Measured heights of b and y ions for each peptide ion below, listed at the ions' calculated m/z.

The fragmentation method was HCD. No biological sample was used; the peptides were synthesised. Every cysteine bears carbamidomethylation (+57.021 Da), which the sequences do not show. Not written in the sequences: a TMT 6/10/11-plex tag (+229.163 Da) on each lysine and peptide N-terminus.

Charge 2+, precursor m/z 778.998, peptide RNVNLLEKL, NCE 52
132.102	5	y1
357.216	11	b4++
386.271	100	b1
489.360	24	y2
500.314	19	b2
599.383	24	b3
618.402	19	y3
713.426	41	b4
731.486	14	y4
826.510	16	b5
939.594	11	b6
1068.636	16	b7

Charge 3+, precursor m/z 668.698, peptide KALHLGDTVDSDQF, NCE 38
166.086	18	y1
294.145	2	y2
294.218	3	b1++
329.736	7	b2++
386.278	24	b3++
454.808	100	b4++
511.350	31	b5++
539.860	14	b6++
587.428	7	b1
597.374	84	b7++
647.898	24	b8++
658.465	9	b2
697.432	8	b9++
754.945	24	b10++
771.549	11	b3
798.461	2	b11++
855.975	9	b12++
908.608	4	b4

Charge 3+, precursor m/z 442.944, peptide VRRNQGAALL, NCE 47
132.102	70	y1
243.174	10	b2++
245.186	8	y2
321.224	12	b3++
378.246	46	b4++
387.260	2	y4
442.275	38	b5++
470.786	100	b6++
485.340	10	b2
506.304	56	b7++
541.823	6	b8++
940.564	4	b6
1011.601	4	b7

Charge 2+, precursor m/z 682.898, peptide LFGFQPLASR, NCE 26
175.119	31	y1
262.151	6	y2
333.188	6	y3
343.254	100	b1
490.323	37	b2
543.325	24	y5
547.344	11	b3
671.383	12	y6
694.413	15	b4
818.452	8	y7
822.471	65	b5
875.473	38	y8
1022.542	79	y9
1032.608	13	b7
1103.645	12	b8
1190.677	15	b9

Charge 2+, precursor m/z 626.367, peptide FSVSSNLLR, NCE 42
175.119	100	y1
288.203	8	y2
377.239	22	b1
401.287	6	y3
464.271	27	b2
515.330	3	y4
563.339	23	b3
602.362	5	y5
650.371	17	b4
689.394	10	y6
737.403	21	b5
788.462	8	y7
851.446	57	b6
875.495	23	y8
964.530	11	b7

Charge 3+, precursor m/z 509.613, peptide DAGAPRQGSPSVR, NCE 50
175.119	100	y1
229.640	5	y4++
274.187	9	y2
345.197	39	b1
361.219	10	y3
399.227	6	b6++
416.234	28	b2
458.272	20	y4
473.256	90	b3
491.767	7	b8++
492.273	4	y9++
535.283	10	b9++
544.293	52	b4
545.304	19	y5
591.821	7	y12++
602.326	20	y6
730.384	16	y7
797.447	4	b6

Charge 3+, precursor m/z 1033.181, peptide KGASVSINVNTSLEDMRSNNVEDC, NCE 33
179.048	17	y1
294.075	12	y2
294.218	1	b1++
358.247	2	b3++
401.763	8	b4++
423.118	3	y3
451.297	13	b5++
494.813	49	b6++
551.355	28	b7++
587.428	4	b1
608.377	100	b8++
657.911	38	b9++
714.932	28	b10++
765.456	11	b11++
802.519	3	b4
808.972	6	b12++
865.514	2	b13++
901.587	6	b5
987.549	7	b15++
988.619	9	b6
993.405	3	y8
1101.703	5	b7
1124.446	15	y9
1131.120	3	b17++
1215.746	9	b8
1231.657	3	b19++
1239.473	6	y10
1288.679	6	b20++
1314.815	4	b9
1338.213	2	b21++
1368.516	6	y11
1402.734	3	b22++
1428.858	2	b10
1460.248	2	b23++
1481.599	3	y12
1568.632	4	y13
1669.679	2	y14
1783.722	2	y15

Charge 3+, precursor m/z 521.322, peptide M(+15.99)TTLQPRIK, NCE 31
371.760	11	y4++
376.276	28	y1
377.206	5	b1
478.253	2	b2
489.360	22	y2
492.332	11	y6++
537.302	6	b7++
542.856	100	y7++
579.301	11	b3
593.379	29	y8++
692.385	15	b4
742.514	3	y4
820.444	8	b5
870.572	2	y5
1185.752	2	y8
1186.682	3	b8

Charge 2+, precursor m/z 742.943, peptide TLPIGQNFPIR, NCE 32
175.119	18	y1
331.218	51	b1
385.256	10	y3
444.302	59	b2
521.296	4	y9++
532.324	5	y4
541.355	2	b3
577.838	2	y10++
646.367	3	y5
654.439	16	b4
711.460	5	b5
774.426	2	y6
831.447	14	y7
839.519	7	b6
944.531	5	y8
953.562	14	b7
1041.584	100	y9
1100.630	16	b8
1154.668	26	y10
1310.767	6	b10